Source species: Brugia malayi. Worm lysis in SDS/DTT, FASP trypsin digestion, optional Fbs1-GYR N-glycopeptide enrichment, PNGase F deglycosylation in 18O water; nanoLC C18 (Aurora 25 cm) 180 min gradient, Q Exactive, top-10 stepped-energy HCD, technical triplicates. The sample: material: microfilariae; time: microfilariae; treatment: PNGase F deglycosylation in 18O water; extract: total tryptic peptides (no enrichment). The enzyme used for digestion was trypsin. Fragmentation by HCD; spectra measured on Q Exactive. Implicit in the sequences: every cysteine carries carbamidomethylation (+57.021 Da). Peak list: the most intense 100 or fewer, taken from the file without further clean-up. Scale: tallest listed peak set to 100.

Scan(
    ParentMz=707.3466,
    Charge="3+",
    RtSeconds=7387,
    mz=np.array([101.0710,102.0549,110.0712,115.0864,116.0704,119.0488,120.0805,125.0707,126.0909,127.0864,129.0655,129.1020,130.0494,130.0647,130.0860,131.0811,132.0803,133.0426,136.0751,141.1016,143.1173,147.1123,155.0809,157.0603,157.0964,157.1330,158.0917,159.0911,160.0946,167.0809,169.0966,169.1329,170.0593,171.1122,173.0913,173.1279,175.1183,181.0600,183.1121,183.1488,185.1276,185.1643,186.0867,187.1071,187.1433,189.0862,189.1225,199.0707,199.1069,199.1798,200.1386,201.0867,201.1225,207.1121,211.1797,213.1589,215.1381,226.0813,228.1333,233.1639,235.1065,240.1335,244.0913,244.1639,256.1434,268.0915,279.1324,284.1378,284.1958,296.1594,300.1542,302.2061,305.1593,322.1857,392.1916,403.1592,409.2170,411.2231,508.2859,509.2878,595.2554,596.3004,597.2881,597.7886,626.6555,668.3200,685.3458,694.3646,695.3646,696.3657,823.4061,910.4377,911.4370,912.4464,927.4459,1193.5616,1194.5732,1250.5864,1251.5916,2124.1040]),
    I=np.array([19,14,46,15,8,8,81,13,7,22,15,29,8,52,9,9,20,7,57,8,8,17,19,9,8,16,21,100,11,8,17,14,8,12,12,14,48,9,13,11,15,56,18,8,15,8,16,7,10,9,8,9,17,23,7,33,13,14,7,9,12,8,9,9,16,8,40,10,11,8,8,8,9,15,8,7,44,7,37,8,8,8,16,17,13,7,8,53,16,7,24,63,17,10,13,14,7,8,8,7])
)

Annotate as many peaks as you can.
175.1183 y1 | 322.1857 y2 | 409.2170 y3 | 508.2859 y4 | 694.3646 y5 | 823.4061 y6 | 910.4377 y7 | 1193.5616 y9 | 597.2881 y9²⁺ | 1250.5864 y10 | 213.1589 b2 | 284.1958 b3 | 685.3458 b7 | 927.4459 b10 | 158.0917 y1-NH3 | 305.1593 y2-NH3 | 392.1916 y3-NH3 | 596.3004 b6-H2O | 668.3200 b7-NH3 | 185.1643 a2 | 403.1592 int(WSE) | 101.0710 imm. Q | 102.0549 imm. E | 120.0805 imm. F | 159.0911 imm. W | 160.0946 imm. W+i | 509.2878 y4+i | 597.7886 y9²⁺+i | 695.3646 y5+i | 696.3657 y5+2i | 911.4370 y7+i | 912.4464 y7+2i | 1194.5732 y9+i | 1251.5916 y10+i

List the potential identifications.
VLAENSAGQGPWSEWVSFR
Conf.: 0.99

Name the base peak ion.
That's imm. W at m/z 159.0911, in other words the immonium ion of tryptophan.